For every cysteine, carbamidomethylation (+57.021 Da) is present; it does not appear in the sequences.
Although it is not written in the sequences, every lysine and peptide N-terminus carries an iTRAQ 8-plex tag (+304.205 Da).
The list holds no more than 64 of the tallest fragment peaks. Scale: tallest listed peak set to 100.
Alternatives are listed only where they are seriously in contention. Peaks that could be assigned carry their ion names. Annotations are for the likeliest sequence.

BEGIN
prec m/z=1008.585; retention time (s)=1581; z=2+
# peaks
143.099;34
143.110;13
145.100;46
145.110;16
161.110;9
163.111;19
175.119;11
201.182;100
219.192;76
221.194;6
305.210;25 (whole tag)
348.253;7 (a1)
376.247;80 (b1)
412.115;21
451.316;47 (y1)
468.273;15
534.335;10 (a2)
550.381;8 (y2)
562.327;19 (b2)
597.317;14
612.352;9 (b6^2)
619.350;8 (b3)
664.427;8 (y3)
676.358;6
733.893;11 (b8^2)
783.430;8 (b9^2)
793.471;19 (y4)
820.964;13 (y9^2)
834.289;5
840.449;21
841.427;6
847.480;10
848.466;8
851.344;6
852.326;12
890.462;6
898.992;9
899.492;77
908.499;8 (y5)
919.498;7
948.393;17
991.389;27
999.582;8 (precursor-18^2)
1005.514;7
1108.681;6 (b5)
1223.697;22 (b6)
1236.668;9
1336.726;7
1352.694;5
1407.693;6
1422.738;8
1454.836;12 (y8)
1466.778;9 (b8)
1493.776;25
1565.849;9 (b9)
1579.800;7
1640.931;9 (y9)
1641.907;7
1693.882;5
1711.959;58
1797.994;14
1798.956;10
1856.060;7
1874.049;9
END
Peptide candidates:
- AWGGKDENVK (very high, 99%)
Share of listed intensity explained: 31%
Backbone bonds with an ion: 8 of 9
Measured neutral mass: 2015.155 Da
Residues whose order the peaks leave open: G4-K5

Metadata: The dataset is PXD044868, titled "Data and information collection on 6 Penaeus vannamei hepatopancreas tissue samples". The sample was prepared from Penaeus vannamei. Experimental condition: material: hepatopancreas; treatment: white spot syndrome virus infection; time: 12 h post infection. Digestion protease: trypsin. Mass spectrometer used: Q Exactive HF.